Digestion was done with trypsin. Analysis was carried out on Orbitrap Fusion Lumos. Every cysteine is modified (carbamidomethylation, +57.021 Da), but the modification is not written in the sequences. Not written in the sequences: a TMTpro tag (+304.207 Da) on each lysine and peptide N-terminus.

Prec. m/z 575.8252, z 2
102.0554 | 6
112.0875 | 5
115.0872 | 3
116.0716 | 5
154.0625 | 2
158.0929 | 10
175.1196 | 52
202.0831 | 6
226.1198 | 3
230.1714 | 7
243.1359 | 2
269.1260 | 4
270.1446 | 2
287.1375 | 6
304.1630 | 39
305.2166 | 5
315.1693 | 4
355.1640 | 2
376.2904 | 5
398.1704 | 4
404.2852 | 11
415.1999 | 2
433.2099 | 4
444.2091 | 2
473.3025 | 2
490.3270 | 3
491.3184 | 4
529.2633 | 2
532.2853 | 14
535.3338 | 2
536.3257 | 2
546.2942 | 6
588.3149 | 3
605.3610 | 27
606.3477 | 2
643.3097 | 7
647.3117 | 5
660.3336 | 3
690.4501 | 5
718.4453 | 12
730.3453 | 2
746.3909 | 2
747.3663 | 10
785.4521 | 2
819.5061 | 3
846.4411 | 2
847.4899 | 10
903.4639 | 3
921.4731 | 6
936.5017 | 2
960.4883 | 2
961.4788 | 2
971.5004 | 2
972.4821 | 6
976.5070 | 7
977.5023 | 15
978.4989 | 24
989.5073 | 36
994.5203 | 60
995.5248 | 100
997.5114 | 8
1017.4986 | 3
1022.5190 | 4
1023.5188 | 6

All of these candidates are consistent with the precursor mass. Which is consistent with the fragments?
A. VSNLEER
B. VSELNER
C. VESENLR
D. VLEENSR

A, peptide VSNLEER. b and y ions matched to peaks: 11 for A, 7 for B, 3 for C and 3 for D.

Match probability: 99%
Annotation:
102.06: E immonium
112.09: R-NH3 immonium
158.09: y1-NH3
175.12: y1
287.14: y2-NH3
304.16: y2
305.22: whole tag
315.17: int(SNL)
376.29: a1
404.29: b1
415.20: y3-H2O
433.21: y3
444.21: int(SNLE)
473.30: b2-H2O
491.32: b2
529.26: y4-NH3
546.29: y4
605.36: b3
643.31: y5-NH3
660.33: y5
690.45: a4
718.45: b4
730.35: y6-NH3
747.37: y6
847.49: b5